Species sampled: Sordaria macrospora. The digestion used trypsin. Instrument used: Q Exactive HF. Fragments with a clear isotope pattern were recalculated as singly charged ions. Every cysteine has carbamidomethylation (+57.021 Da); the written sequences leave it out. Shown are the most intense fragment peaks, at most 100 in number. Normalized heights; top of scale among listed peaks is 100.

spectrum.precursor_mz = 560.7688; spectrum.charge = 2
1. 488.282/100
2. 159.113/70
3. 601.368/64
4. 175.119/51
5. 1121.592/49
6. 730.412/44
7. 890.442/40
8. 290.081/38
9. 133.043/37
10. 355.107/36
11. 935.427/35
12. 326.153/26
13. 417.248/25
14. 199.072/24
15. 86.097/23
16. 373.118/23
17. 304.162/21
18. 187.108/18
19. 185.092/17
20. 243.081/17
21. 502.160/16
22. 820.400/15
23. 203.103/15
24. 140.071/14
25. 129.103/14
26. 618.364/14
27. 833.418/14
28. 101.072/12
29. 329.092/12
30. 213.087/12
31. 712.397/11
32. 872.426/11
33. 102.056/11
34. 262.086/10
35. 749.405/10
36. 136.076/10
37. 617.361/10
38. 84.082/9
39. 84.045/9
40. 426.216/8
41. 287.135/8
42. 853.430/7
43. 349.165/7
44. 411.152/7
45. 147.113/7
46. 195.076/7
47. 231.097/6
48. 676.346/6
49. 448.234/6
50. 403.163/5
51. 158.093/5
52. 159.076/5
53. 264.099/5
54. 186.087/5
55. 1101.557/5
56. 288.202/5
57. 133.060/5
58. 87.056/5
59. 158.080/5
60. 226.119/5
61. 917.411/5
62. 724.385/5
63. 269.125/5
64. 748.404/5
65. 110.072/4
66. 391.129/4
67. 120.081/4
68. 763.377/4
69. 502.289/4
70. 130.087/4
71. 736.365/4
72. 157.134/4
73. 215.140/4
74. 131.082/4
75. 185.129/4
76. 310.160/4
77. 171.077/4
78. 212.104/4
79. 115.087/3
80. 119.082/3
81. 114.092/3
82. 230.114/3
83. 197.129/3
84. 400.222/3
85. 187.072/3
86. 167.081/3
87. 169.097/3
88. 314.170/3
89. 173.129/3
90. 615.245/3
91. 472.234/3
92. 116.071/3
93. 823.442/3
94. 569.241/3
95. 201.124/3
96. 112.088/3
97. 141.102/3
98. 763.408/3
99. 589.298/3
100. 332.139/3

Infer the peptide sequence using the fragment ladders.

Converting the precursor at m/z 560.7688 (2+) to neutral mass gives 1119.523 Da.

From the C-terminus, the y series, with water plus one proton (19.018) as its origin:
y1 175.119: +156.101 = R
y2 304.162: +129.043 = E
y3 417.248: +113.086 = L/I
y4 488.282: +71.034 = A
y5 601.368: +113.086 = L/I
y6 730.412: +129.044 = E
y7 890.442: +160.030 = C(+57.02)
The whole peptide (MH+) lies 230.09 above the last y ion, matching a gap that fits E + T (order open)

In the b series, reading runs from the N-terminus and begins at a proton (1.007):
b2 231.097: +230.090 = a gap that fits E + T, or M + V (order open)
b3 391.129: +160.032 = C(+57.02)

From these steps alone: [230.090 Da]CELALER. Each L may be isoleucine.

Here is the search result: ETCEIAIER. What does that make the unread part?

Gap 230.090 -> ET (230.090)
Whole peptide: calculated 1119.523 Da, measured 1119.523.

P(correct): 0.99
Assignments: 84.045 is E-H2O immonium; 86.097 is L/I immonium; 102.056 is a1; 112.088 is R-NH3 immonium; 133.043 is C(cam) immonium; 158.093 is y1-NH3; 175.119 is y1; 203.103 is a2; 213.087 is b2-H2O; 231.097 is b2; 287.135 is y2-NH3; 304.162 is y2; 314.170 is int. EIA; 373.118 is b3-H2O; 391.129 is b3; 400.222 is y3-NH3; 403.163 is int. CEI; 417.248 is y3; 488.282 is y4; 502.160 is b4-H2O; 601.368 is y5; 615.245 is b5-H2O; 712.397 is y6-H2O; 730.412 is y6; 872.426 is y7-H2O; 890.442 is y7